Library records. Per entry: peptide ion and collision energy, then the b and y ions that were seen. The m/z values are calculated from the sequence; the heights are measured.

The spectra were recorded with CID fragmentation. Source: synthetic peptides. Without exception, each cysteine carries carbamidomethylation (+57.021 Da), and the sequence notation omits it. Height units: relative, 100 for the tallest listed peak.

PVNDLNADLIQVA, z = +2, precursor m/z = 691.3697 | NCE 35
317.182 (32) [y3]
430.266 (14) [y4]
539.282 (41) [b5]
543.350 (18) [y5]
653.325 (32) [b6]
658.377 (41) [y6]
724.362 (27) [b7]
729.414 (18) [y7]
839.389 (32) [b8]
843.457 (36) [y8]
952.473 (50) [b9]
1065.557 (95) [b10]
1193.616 (100) [b11]

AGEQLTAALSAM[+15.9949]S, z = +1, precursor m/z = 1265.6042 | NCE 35
499.251 (1) [b5]
524.238 (3) [y5]
595.276 (13) [y6]
666.313 (8) [y7]
671.336 (13) [b7]
742.373 (40) [b8]
767.360 (13) [y8]
855.457 (87) [b9]
880.444 (9) [y9]
942.489 (43) [b10]
1008.503 (4) [y10]
1013.526 (43) [b11]
1137.546 (4) [y11]
1160.562 (100) [b12]
1194.567 (3) [y12]

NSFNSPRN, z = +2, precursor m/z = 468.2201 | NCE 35
202.082 (35) [b2]
289.162 (2) [y2]
294.148 (2) [y5 2+]
349.151 (54) [b3]
367.683 (19) [y6 2+]
386.215 (60) [y3]
402.193 (17) [b7 2+]
411.199 (25) [y7 2+]
463.194 (2) [b4]
473.247 (12) [y4]
550.226 (23) [b5]
587.290 (100) [y5]
734.358 (73) [y6]
803.379 (6) [b7]
821.390 (2) [y7]

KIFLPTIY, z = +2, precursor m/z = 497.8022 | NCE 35
182.081 (42) [y1]
242.186 (2) [b2]
295.165 (18) [y2]
389.255 (9) [b3]
396.213 (3) [y3]
407.265 (12) [b7 2+]
502.339 (6) [b4]
599.392 (2) [b5]
606.350 (11) [y5]
700.439 (17) [b6]
753.418 (3) [y6]
813.523 (100) [b7]